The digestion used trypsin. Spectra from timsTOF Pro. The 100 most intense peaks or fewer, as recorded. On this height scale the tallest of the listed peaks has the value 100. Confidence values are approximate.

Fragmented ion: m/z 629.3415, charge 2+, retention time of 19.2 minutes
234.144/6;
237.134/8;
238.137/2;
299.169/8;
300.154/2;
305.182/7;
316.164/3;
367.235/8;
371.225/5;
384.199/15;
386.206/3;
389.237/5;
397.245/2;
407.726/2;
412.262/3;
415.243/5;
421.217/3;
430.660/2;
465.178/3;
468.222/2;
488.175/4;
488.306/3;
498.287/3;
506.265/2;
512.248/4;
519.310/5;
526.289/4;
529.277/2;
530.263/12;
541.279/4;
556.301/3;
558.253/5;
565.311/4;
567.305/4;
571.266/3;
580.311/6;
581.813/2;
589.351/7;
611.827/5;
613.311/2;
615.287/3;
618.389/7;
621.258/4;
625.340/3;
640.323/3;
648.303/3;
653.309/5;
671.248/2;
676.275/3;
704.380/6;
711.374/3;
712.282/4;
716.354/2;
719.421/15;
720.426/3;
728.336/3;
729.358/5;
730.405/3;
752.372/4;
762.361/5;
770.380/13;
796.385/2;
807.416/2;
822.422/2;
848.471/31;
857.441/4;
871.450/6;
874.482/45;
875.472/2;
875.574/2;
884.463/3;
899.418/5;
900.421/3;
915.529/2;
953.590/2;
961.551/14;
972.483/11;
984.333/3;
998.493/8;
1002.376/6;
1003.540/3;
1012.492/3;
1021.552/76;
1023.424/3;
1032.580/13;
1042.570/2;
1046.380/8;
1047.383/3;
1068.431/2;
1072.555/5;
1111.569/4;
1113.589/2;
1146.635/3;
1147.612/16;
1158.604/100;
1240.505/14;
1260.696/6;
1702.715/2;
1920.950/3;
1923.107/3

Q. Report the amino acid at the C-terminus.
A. It is lysine (K).

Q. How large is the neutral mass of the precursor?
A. M = (m/z − 1.00728) × 2 = 1256.668 Da.

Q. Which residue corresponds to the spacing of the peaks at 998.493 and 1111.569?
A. Between the peaks lies a gap of 113.076, matching leucine or isoleucine (L/I), for which the residue mass is 113.084.

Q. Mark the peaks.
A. 389.24 y_3 | 488.31 y_4 | 589.35 y_5 | 704.38 y_6 | 874.48 y_8 | 1021.55 y_9 | 1158.60 y_10 | 237.13 b_2 | 384.20 b_3 | 770.38 b_7 | 998.49 b_9 | 1111.57 b_10 | 371.23 y_3-H2O | 1003.54 y_9-H2O | 752.37 b_7-H2O | 238.14 b_2 isotope

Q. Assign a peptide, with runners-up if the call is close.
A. VHFGIDTVELK
Est. probability: 0.99
Runners-up: none in contention